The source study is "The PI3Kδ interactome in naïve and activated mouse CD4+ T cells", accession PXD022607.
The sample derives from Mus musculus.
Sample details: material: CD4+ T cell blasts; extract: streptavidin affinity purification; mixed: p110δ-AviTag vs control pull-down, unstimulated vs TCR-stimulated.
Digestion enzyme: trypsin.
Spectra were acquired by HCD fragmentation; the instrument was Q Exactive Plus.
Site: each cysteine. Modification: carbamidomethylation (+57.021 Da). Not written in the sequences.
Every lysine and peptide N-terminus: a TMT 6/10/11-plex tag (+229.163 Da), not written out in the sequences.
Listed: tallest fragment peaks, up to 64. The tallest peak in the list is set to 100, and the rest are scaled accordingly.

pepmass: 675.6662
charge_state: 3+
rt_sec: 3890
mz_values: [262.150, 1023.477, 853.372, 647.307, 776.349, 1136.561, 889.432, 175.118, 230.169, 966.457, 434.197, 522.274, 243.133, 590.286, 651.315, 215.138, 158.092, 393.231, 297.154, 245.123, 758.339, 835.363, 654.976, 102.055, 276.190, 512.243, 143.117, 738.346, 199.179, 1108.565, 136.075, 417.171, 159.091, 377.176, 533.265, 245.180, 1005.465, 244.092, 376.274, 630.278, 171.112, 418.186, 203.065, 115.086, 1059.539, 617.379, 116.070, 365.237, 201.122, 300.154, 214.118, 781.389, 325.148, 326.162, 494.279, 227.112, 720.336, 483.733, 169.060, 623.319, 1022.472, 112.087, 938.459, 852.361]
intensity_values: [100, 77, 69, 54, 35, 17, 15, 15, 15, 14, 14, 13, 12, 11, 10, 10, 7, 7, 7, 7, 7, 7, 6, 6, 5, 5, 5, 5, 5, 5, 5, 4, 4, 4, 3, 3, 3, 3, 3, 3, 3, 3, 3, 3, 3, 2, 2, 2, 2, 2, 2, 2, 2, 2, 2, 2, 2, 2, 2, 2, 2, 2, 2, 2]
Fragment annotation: y1 +R (175.118), y2 +S (262.150), y3 +D (377.176), y4 +G (434.197), y5 +V (533.265), y6 +G (590.286), y7 +G (647.307), y8 +E (776.349), y9 +L (889.432), y11 +GL (1059.539), b1 +Y (393.231), b2 +E (522.274), b3 +E (651.315), b4 +S (738.346), b5 +D (853.372), b6 +L (966.457), b7 +G (1023.477), b8 +L (1136.561), y1-NH3 (158.092), y2-NH3 (245.123), y4-NH3 (417.171), y7-NH3 (630.278), y8-H2O (758.339), b4-H2O (720.336), b5-H2O (835.363), b7-H2O (1005.465), a1 (365.237), a2 (494.279), a3 (623.319), a6 (938.459), a8 (1108.565), int LG-CO (143.117), int LG (171.112), int SD (203.065), int GGV (214.118), int LE-CO (215.138), int LE (243.133), int EGG (244.092), int LEG (300.154), imm. E (102.055), imm. R-NH3 (112.087), imm. Y (136.075), whole tag (230.169)
Best hit: YEESDLGLLEGGVGDSR
Probability correct: 99%
Alternative assignments: none found
Elemental formula: C83[13C]4H138N21[15N]O33
Error: -6.6 ppm
Cleavages seen: 16 of 16
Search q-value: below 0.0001
Precursor neutral mass: 2023.977 Da
Order not fixed by the main ion series: none